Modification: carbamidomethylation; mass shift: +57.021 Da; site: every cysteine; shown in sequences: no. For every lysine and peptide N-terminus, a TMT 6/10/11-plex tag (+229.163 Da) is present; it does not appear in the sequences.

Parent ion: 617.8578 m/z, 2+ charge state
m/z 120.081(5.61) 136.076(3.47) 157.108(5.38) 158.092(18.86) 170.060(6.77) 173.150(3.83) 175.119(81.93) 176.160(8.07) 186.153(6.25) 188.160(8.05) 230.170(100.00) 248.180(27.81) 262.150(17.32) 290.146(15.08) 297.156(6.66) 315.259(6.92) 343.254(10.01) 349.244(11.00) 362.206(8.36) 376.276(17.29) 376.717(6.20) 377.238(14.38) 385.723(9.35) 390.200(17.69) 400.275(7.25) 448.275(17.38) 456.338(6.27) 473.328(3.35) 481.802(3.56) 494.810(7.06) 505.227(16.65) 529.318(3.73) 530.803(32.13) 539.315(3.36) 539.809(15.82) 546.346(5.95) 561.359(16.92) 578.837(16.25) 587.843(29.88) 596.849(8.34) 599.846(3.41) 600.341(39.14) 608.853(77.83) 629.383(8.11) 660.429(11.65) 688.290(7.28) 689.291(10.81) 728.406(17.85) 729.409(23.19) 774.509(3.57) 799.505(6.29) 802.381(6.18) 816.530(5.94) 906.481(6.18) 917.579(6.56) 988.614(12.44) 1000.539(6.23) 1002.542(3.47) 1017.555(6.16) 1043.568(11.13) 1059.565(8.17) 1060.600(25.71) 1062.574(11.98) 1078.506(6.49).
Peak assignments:
230.170 → intact tag
175.119 → y1
608.853 → precursor-H2O++
530.803 → b7++
1060.600 → b7
158.092 → y1-NH3
448.275 → b2
561.359 → b3
290.146 → y2
377.238 → b1
660.429 → b4
1043.568 → b7-NH3
349.244 → a1
799.505 → b5-NH3
816.530 → b5
120.081 → F immonium
157.108 → y1-H2O
Plausible peptides: {"FALVREDR": "99%"}
Precursor error: -1.8 ppm
Bonds covered: 7 of 7
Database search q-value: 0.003
Neutral mass: 1233.701 Da
Residues the ladder does not order: none

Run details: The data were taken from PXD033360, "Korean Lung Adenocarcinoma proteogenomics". Taxon: Homo sapiens. Experimental condition: material: lung tissue; clinical group: never-smoker lung adenocarcinoma without EGFR or ALK alteration; extract: tryptic peptides, high-pH reversed-phase fraction, global proteome; fraction: 10. The proteins were cleaved with trypsin. Spectra were acquired by HCD fragmentation; the instrument was Q Exactive.